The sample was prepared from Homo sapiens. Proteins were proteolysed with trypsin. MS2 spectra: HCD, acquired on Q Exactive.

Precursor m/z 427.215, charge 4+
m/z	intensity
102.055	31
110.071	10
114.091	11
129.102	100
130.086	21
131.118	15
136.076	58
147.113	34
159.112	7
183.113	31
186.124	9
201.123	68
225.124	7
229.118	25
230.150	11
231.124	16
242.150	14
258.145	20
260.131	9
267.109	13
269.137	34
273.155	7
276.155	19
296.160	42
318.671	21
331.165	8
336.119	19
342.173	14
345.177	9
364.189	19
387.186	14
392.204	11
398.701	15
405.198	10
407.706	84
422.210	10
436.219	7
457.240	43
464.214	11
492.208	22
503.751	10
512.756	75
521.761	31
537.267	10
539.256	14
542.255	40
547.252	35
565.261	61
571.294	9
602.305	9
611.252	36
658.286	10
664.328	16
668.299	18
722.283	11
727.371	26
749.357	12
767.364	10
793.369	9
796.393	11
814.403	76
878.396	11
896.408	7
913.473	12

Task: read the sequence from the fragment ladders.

At charge 4+, a precursor m/z of 427.215 gives a neutral mass of 1704.831 Da.

y ladder (C-terminus first), start = water + proton (19.018):
y1 147.113: +128.095 = K
y2 276.155: +129.042 = E
y3 405.198: +129.043 = E
y4 542.255: +137.057 = H
y6 727.371: +185.116 = a gap that could be G + K
y7 814.403: +87.032 = S
y8 913.473: +99.070 = V
Delta (MH+ - last y): 792.37 = an open gap

The b series goes from the N-terminus, and its starting value is a proton (1.007):
b2 230.150: +229.143 = a gap that could be K + T
b3 345.177: +115.027 = D
b5 565.261: +220.084 = a gap that could be G + Y
b6 664.328: +99.067 = V
b7 793.369: +129.041 = E

Partial sequence: [gap 229.143]D[gap 220.084]VEVS[gap 185.116]HEEK.

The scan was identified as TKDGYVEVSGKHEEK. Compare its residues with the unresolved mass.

The gap of 229.143 is TK, calculated 229.143.
The gap of 220.084 is GY, calculated 220.085.
The gap of 185.116 is GK, calculated 185.116.
The peptide's calculated mass is 1704.832 Da.

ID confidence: confident, 99%
Peak identities:
147.113 → y1
276.155 → y2
405.198 → y3
542.255 → y4
727.371 → y6
364.189 → y6²⁺
814.403 → y7
407.706 → y7²⁺
913.473 → y8
457.240 → y8²⁺
521.761 → y9²⁺
571.294 → y10²⁺
230.150 → b2
345.177 → b3
565.261 → b5
664.328 → b6
793.369 → b7
129.102 → y1-H2O
130.086 → y1-NH3
258.145 → y2-H2O
387.186 → y3-H2O
796.393 → y7-H2O
398.701 → y7-H2O²⁺
512.756 → y9-H2O²⁺
547.252 → b5-H2O
537.267 → a5
186.124 → internal GK
201.123 → internal VE-CO
229.118 → internal VE
267.109 → internal HE
273.155 → internal SGK
336.119 → internal DGY
464.214 → internal KDGY
102.055 → E immonium
110.071 → H immonium
136.076 → Y immonium